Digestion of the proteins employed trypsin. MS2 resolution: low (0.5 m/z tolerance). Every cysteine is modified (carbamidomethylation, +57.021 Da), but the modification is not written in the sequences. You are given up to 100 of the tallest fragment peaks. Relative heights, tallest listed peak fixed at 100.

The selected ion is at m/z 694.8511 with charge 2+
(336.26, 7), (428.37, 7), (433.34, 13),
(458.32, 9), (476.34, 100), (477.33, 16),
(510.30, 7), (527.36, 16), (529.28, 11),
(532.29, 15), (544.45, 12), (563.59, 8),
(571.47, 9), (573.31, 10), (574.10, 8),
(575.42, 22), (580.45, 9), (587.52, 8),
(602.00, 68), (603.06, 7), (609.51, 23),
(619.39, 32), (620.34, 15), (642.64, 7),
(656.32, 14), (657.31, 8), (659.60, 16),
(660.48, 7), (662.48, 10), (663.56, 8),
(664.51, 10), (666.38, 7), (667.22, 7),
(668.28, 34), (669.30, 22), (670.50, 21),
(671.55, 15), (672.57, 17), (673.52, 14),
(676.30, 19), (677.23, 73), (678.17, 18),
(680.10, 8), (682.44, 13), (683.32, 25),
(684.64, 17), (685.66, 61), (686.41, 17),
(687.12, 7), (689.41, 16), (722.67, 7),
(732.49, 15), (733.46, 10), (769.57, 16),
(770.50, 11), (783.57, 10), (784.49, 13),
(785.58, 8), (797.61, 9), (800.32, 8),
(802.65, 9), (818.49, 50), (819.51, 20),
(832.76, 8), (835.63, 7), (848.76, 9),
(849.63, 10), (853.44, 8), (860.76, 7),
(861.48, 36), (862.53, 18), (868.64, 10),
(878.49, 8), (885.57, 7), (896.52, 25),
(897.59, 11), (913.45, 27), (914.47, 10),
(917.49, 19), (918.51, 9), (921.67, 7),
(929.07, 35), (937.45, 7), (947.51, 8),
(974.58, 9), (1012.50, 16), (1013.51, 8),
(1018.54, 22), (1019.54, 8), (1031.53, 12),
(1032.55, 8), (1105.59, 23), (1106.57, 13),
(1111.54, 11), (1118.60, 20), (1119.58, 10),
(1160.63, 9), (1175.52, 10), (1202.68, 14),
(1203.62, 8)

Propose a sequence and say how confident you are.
{"WPSTVENVPFGR": "99%"}

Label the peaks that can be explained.
476.34 y4
575.42 y5 +V
689.41 y6 +N
818.49 y7 +E
917.49 y8 +V
1018.54 y9 +T
1105.59 y10 +S
1202.68 y11 +P
602.00 y11++
913.45 b8
682.44 b6-H2O
685.66 precursor-H2O++
477.33 y4 isotope
819.51 y7 isotope
914.47 b8 isotope
918.51 y8 isotope
1019.54 y9 isotope
1106.57 y10 isotope
1203.62 y11 isotope

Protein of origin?
28S ribosomal protein S27, mitochondrial (CGI_10027880, K1QR99), residues 77 to 88; the same sequence is also encoded elsewhere (other genes: 1).